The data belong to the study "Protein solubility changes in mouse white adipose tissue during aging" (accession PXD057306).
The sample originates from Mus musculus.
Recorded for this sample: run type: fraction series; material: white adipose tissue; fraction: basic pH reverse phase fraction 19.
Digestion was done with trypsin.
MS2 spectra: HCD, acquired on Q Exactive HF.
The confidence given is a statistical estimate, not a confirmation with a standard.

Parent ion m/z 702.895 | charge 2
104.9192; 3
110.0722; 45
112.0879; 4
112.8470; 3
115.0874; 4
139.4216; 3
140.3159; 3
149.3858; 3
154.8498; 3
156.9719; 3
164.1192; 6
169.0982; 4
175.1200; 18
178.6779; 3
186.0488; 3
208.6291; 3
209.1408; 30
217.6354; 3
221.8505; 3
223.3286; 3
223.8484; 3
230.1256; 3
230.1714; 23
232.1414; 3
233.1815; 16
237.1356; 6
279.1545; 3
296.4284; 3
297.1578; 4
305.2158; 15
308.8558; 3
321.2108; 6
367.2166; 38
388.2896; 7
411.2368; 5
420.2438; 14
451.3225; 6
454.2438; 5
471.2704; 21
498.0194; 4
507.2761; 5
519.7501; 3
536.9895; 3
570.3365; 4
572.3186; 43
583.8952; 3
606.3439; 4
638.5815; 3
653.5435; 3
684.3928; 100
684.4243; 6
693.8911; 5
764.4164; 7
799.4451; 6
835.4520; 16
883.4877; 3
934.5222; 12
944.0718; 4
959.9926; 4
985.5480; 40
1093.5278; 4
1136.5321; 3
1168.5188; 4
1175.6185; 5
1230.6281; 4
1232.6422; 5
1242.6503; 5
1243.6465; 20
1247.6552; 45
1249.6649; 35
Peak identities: 112.0879: immonium R-17 | 175.1200: y1 | 232.1414: y2 | 297.1578: PAAG internal | 305.2158: whole tag | 420.2438: b1 | 454.2438: y5-17 | 471.2704: y5 | 507.2761: b2 | 570.3365: y6 | 606.3439: b3 | 693.8911: prec-18^2 | 764.4164: b5 | 799.4451: y9 | 835.4520: b6 | 934.5222: b7 | 985.5480: y11
Top hit: (+304.21)-DSVSAAVPAAGR, almost certain
PTMs: a TMTpro tag on the N-terminus
Elemental formula: C53[13C]7H102N16[15N]2O20
Calculated mass: 1403.7693 Da
Backbone bonds with an ion: 8 of 11
Source protein: Rho GTPase-activating protein 17 (Arhgap17, Q3UIA2)
Precursor neutral mass: 1403.775 Da
Order not shown by the fragments: S4-A5, P8-A10